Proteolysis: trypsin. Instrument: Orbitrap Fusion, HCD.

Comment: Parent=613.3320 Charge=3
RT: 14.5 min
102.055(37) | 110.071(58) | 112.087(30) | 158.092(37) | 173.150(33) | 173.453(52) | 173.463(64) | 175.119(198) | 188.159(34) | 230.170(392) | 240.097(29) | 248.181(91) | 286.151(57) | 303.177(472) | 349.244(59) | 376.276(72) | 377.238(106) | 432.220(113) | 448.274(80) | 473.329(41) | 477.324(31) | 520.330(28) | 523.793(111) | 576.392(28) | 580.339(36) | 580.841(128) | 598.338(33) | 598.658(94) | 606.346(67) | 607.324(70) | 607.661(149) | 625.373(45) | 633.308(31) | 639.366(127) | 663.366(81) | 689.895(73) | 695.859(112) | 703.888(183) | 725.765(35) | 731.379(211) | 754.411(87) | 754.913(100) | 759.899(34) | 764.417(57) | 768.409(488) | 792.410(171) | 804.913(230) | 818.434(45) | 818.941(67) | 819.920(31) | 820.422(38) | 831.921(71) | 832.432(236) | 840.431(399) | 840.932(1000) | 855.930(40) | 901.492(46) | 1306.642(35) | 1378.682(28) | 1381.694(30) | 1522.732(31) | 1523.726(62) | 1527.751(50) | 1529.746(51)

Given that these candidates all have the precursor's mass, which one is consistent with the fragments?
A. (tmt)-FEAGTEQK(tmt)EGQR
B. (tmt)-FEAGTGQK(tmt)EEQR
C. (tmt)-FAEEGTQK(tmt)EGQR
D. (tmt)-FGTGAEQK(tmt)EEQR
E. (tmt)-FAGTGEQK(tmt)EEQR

Candidate E.

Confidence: very strong
Ions assigned:
  102.055 imm(E)
  112.087 imm(R-NH3)
  158.092 y1-NH3
  175.119 y1
  230.170 intact tag
  286.151 y2-NH3
  303.177 y2
  349.244 a1
  377.238 b1
  432.220 y3
  448.274 b2
  523.793 y6^2
  606.346 b4
  607.324 precursor-H2O^3
  607.661 precursor-NH3^3
  639.366 b8^2
  663.366 b5
  695.859 y10^2
  703.888 b9^2
  731.379 y11^2
  759.899 b10-NH3^2
  764.417 a6
  768.409 b10^2
  792.410 b6
  832.432 b11^2
  901.492 y5-NH3